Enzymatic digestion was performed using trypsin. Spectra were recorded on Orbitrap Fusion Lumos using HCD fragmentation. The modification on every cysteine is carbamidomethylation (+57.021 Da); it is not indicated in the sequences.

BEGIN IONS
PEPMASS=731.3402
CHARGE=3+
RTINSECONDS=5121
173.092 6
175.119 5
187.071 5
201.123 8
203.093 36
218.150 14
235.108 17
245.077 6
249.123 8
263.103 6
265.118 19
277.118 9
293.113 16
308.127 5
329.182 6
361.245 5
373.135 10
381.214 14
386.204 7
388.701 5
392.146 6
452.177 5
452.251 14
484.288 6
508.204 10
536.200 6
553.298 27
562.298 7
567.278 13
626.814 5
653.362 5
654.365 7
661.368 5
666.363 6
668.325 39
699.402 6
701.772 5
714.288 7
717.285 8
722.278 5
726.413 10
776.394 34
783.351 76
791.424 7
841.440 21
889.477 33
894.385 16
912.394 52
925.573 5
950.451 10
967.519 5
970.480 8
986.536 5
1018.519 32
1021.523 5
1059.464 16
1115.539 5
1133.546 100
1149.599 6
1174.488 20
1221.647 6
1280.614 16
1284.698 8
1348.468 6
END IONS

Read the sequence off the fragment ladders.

The precursor ion (m/z 731.3402, charge 3+) has a neutral mass of 2190.999 Da.

y series read C-terminus first; origin at water plus a proton (19.018):
y2 218.150: +199.132 = a gap (could be A + K, in either order)
y3 381.214: +163.064 = Y
y4 452.251: +71.037 = A
y5 553.298: +101.047 = T
y6 668.325: +115.027 = a gap consistent with D
y7 783.351: +115.026 = a gap consistent with D
y8 912.394: +129.043 = E
y9 1059.464: +147.070 = F
y10 1174.488: +115.024 = D
Final y -> MH+: 1017.52 = a stretch that the mass alone does not identify

Stepping through the b ions from the N-terminus, beginning from a proton (1.007):
b2 293.113: +292.106 = a gap (could be E + Y, in either order)
b4 562.298: +269.185 = a gap (could be L/I + R, in either order)
b5 661.368: +99.070 = V
b6 776.394: +115.026 = D
b7 889.477: +113.083 = L/I
b8 1018.519: +129.042 = E
b9 1133.546: +115.027 = D
b10 1280.614: +147.068 = F

Combined: <gap 292.106><gap 269.185>VDLEDFE<gap 115.026><gap 115.027>TAY<gap 199.132>. These steps give only the mass of each gap. L stands for leucine or isoleucine, which have the same mass.

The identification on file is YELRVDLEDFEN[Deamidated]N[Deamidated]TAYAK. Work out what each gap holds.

292.106 Da is YE, whose residues add up to 292.106.
269.185 Da is LR, whose residues add up to 269.185.
115.026 Da is N[Deamidated], whose residues add up to 115.027.
115.027 Da is N[Deamidated], whose residues add up to 115.027.
199.132 Da is AK, whose residues add up to 199.132.
Peptide mass: 2190.996 Da (calculated).

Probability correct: 0.99
Explained peaks: TA internal 173.09, y2-NH3 201.12, y2 218.15, AY internal 235.11, ED internal 245.08, FE-CO internal 249.12, DF internal 263.10, a2 265.12, FE internal 277.12, b2 293.11, y3 381.21, b6++ 388.70, EDF internal 392.15, y4 452.25, LRVD internal 484.29, y5 553.30, b4 562.30, b9++ 567.28, b5 661.37, y6 668.33, b6 776.39, y7 783.35, b7 889.48, y8-H2O 894.39, y8 912.39, y16++ 950.45, b8 1018.52, y9 1059.46, b9-H2O 1115.54, b9 1133.55, y10 1174.49, b10 1280.61